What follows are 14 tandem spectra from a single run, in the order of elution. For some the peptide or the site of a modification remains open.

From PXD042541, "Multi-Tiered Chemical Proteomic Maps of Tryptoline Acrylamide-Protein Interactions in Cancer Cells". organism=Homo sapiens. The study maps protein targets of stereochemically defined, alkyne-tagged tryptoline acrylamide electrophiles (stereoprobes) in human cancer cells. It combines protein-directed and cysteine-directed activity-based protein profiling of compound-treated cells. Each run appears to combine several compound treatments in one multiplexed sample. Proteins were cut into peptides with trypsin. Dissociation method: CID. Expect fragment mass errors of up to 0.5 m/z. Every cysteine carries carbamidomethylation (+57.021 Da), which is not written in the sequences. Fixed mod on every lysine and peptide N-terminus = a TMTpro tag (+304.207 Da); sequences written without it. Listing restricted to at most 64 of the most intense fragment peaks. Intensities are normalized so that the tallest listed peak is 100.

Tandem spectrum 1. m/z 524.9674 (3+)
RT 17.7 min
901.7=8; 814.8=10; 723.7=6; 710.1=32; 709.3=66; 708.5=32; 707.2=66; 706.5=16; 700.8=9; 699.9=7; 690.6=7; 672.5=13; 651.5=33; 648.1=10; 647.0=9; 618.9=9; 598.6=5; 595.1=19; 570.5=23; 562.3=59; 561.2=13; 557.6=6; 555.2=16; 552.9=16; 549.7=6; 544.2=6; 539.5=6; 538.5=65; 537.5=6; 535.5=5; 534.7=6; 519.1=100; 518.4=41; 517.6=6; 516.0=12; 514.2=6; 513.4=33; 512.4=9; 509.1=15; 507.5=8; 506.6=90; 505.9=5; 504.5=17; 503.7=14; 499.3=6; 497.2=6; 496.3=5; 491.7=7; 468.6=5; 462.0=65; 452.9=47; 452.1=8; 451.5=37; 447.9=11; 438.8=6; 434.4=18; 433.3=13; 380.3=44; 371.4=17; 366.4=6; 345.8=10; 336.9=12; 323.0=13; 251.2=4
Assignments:
* 451.5 = y1+ +K
* 538.5 = y2+ +S
* 651.5 = y3+ +L
* 814.8 = y4+ +Y
* 901.7 = y5+ +S
* 570.5 = y7++ +TH
* 434.4 = b1+ +E
* 672.5 = b3+ +TH
* 336.9 = b3++
* 380.3 = b4++ +S
* 462.0 = b5++ +Y
* 518.4 = b6++ +L
* 371.4 = b4-H2O++
* 452.9 = b5-H2O++
* 552.9 = b7-H2O++
* 539.5 = y2+ M+1
Possible identities:
1. ETHSYLSK 0.90

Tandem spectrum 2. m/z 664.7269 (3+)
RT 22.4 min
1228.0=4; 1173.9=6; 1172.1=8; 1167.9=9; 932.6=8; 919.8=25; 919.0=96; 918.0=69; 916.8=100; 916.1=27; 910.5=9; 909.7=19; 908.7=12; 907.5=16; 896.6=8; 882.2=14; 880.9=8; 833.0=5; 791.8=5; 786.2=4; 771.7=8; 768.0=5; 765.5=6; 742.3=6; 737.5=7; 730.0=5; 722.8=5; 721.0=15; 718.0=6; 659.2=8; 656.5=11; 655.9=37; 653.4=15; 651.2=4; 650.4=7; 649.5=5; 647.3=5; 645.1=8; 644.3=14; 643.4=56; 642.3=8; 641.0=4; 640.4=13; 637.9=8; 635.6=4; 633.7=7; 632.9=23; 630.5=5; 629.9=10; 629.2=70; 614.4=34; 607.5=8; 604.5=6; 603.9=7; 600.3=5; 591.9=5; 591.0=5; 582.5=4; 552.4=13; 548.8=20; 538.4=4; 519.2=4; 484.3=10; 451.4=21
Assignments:
* 451.4 = y1+ +K
* 552.4 = y2+ +T
* 765.5 = y4+ +VN
* 896.6 = y5+ +M
* 484.3 = b3++ +TKE
* 548.8 = b4++ +E
* 614.4 = b5++ +M
* 721.0 = b7++ +VN
* 771.7 = b8++ +T
Possible identities:
1. TKEEMVNTK 0.55

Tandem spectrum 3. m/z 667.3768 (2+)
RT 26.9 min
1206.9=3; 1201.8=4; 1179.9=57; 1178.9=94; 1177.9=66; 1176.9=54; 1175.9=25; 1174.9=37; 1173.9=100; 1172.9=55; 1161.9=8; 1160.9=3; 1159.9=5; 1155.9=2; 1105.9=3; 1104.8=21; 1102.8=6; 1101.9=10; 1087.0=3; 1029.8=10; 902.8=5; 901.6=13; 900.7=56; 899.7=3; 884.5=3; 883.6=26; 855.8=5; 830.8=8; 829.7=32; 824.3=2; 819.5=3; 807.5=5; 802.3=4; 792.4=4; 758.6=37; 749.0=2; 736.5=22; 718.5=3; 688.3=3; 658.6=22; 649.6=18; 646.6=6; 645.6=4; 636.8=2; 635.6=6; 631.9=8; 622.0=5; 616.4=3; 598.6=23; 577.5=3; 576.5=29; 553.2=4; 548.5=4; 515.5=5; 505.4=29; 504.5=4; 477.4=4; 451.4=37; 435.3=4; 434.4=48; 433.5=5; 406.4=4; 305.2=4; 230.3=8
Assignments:
* 451.4 = y1+ +K
* 598.6 = y2+ +M[+15.9949]
* 504.5 = b3+ +GAA
* 736.5 = b5+ +MT
* 883.6 = b6+ +M[+15.9949]
* 434.4 = y1-NH3+
* 718.5 = b5-H2O+
* 658.6 = precursor-H2O++
* 435.3 = y1-NH3+ M+1
Possible identities:
1. GAAMTM[+15.9949]K 0.50

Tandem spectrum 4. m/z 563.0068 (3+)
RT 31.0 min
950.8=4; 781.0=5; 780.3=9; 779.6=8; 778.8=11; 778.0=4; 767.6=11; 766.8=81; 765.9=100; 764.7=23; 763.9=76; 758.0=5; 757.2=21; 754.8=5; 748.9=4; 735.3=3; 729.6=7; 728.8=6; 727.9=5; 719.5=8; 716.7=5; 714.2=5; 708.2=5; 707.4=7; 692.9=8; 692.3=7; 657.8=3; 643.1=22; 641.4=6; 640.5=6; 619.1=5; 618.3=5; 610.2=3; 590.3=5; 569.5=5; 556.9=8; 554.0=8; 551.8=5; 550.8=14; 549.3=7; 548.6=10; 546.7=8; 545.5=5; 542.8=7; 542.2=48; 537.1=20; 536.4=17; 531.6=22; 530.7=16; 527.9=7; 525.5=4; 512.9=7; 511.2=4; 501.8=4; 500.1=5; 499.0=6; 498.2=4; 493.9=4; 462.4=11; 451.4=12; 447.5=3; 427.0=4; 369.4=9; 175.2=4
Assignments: -
Possible identities: unassigned

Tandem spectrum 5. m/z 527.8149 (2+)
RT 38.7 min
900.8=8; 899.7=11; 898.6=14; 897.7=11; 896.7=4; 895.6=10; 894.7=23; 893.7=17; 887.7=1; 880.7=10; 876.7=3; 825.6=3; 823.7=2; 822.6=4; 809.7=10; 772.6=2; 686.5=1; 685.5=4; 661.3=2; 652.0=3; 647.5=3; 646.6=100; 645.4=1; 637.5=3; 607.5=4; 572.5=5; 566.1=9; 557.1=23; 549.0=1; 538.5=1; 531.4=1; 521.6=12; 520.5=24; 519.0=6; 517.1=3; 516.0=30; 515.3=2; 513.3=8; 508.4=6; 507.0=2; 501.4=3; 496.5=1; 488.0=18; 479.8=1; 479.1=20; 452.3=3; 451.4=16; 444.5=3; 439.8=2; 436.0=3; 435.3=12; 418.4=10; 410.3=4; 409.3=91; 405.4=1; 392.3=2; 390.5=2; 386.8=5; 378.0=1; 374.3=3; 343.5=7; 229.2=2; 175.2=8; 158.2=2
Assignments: -
Possible identities: no confident match

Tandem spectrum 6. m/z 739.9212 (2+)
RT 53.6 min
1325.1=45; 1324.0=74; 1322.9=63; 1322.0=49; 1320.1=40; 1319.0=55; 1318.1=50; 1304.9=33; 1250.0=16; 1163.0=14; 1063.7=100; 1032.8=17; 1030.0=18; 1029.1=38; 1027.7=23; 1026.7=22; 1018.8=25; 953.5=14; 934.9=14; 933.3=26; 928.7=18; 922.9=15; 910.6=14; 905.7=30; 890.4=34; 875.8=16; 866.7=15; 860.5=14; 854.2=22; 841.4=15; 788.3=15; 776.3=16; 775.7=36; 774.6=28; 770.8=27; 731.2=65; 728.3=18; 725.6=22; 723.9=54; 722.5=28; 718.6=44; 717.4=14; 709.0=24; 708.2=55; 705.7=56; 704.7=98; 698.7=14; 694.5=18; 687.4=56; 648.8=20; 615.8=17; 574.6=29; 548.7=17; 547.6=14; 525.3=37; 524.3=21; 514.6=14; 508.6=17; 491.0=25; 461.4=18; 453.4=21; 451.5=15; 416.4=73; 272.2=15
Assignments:
* 416.4 = y4+
* 905.7 = y8+
* 453.4 = y8++
* 1018.8 = y9+ +L
* 461.4 = b2+ +GV
* 574.6 = b3+ +L
* 1063.7 = b7+
* 1304.9 = b10+ +VAA
* 731.2 = precursor-H2O++
Possible identities:
1. GVLLCTDVAAR 0.50

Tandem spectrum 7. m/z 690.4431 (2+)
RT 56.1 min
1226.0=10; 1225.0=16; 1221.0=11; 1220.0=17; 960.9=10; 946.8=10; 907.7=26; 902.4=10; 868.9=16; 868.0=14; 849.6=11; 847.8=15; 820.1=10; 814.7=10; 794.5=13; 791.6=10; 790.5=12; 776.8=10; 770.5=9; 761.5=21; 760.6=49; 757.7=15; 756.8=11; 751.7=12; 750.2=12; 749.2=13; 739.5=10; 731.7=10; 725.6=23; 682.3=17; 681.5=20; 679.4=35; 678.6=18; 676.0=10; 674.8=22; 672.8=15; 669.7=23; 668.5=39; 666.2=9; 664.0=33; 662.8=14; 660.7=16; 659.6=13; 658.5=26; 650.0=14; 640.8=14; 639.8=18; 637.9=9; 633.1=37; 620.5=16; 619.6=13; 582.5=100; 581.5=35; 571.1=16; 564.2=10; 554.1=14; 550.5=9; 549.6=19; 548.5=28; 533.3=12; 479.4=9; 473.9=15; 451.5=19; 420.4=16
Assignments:
* 451.5 = y1+ +K
* 760.6 = y4+ +PVL
* 847.8 = y5+ +S
* 420.4 = b1+ +D
* 620.5 = b3+ +IS
* 681.5 = precursor-H2O++
* 761.5 = y4+ M+1
Possible identities:
1. DISPVLK 0.25
2. DLSPVLK 0.25
3. DISPIVK 0.25

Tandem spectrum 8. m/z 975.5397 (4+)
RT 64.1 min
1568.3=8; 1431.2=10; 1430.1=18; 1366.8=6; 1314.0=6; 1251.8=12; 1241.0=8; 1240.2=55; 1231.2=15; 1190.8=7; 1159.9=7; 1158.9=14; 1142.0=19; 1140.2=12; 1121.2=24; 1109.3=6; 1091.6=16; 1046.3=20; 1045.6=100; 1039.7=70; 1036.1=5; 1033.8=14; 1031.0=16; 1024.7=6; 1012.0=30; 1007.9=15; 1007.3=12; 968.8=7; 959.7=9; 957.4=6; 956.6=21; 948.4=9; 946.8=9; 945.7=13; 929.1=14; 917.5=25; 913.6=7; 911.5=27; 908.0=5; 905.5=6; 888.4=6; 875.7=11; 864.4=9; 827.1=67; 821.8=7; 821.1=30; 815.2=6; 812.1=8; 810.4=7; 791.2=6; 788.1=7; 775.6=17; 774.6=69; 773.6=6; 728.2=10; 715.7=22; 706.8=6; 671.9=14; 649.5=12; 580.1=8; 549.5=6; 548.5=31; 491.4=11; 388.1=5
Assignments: -
Possible identities: none found

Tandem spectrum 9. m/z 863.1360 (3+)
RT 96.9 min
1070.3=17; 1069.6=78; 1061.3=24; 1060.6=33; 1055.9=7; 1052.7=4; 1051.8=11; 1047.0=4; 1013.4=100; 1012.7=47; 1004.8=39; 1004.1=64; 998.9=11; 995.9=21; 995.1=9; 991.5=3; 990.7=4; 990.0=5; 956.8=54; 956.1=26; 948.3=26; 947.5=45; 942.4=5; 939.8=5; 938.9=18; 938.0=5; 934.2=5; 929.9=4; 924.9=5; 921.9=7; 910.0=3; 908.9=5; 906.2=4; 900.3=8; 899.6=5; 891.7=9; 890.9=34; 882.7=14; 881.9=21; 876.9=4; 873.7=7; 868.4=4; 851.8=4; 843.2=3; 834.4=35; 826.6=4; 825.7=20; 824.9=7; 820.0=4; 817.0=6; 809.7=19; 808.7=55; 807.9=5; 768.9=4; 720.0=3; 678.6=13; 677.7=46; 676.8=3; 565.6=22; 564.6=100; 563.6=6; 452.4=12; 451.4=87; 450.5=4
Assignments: -
Possible identities: unknown

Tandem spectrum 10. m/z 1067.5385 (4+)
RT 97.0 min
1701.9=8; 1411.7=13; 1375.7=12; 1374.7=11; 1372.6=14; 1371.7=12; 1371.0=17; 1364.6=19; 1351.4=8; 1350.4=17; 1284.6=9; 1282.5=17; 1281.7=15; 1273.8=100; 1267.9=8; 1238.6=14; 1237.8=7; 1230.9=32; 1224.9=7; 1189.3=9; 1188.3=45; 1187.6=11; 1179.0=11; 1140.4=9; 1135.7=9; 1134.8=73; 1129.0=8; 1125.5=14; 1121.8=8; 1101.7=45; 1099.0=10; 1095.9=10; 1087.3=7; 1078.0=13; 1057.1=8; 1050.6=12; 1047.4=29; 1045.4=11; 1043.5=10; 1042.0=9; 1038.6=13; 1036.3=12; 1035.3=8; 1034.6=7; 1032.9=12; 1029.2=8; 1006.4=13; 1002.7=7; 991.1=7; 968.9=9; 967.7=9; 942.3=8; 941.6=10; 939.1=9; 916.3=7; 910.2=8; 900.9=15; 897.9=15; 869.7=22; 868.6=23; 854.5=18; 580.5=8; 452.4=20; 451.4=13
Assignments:
* 451.4 = y1+ +K
* 580.5 = y2+ +E
* 868.6 = y4+ +CQ
* 967.7 = y5+ +V
* 1038.6 = y6+ +A
* 452.4 = b1+ +F
* 1121.8 = b7+
* 897.9 = b13++
* 1372.6 = b22++
* 1034.6 = b26+++
Possible identities:
1. FPPMDNDSTFLHSTPERPGILSPATSEAVCQEK 0.90

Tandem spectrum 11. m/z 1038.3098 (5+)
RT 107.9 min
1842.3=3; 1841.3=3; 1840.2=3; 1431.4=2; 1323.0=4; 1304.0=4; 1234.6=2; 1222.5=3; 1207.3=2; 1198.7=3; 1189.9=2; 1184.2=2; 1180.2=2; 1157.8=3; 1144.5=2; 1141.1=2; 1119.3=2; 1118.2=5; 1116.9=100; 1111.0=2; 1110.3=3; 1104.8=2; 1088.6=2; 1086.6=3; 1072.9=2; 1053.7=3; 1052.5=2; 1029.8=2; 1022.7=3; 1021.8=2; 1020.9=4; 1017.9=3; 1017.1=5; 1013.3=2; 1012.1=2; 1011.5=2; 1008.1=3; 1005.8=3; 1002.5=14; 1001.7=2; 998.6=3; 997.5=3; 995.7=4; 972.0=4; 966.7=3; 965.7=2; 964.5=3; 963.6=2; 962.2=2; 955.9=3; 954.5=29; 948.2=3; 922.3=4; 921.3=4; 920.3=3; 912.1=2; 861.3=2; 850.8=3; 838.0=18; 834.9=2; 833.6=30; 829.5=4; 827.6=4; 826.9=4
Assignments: -
Possible identities: no reliable match

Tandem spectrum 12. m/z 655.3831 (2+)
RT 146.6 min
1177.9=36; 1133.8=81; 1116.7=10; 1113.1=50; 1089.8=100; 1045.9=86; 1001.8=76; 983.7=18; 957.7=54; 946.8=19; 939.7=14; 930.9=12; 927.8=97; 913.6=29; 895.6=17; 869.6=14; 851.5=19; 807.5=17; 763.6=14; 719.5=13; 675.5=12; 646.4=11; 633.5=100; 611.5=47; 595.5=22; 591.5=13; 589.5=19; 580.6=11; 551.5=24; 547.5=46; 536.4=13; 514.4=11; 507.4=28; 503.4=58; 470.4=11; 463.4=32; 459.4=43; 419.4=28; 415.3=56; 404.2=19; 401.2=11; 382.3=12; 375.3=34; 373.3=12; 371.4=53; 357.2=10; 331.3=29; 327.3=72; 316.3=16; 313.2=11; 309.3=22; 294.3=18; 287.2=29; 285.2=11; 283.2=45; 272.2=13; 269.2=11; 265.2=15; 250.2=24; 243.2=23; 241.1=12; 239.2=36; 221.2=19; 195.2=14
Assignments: -
Possible identities: no confident match

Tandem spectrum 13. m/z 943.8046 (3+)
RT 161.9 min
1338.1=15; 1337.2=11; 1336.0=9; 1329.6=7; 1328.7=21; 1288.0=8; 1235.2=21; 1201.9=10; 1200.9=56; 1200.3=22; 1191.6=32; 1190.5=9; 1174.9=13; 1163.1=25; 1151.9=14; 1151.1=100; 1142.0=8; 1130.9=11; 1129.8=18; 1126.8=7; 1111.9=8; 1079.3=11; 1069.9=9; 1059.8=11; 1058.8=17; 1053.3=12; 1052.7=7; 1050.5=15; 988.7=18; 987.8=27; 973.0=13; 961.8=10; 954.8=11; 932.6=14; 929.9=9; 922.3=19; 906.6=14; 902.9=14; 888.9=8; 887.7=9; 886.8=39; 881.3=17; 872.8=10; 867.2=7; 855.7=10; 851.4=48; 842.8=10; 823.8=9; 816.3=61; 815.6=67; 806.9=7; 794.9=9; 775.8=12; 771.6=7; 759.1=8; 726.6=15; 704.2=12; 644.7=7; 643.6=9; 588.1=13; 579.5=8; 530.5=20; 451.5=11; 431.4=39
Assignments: -
Possible identities: none found

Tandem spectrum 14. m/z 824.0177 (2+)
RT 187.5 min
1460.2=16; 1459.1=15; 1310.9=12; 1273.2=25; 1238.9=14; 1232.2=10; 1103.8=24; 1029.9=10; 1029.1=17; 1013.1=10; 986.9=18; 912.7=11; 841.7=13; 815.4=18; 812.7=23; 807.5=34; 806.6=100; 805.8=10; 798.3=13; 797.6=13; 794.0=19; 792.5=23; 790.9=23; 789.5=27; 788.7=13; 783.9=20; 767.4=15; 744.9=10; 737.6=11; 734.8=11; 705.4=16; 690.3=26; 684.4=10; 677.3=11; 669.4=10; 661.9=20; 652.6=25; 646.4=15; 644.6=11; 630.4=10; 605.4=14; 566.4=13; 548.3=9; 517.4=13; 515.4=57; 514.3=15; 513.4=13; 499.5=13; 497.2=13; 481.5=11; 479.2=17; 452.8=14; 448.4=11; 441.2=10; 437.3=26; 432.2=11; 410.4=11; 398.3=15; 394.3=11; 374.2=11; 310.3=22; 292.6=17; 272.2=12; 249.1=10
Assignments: -
Possible identities: no confident match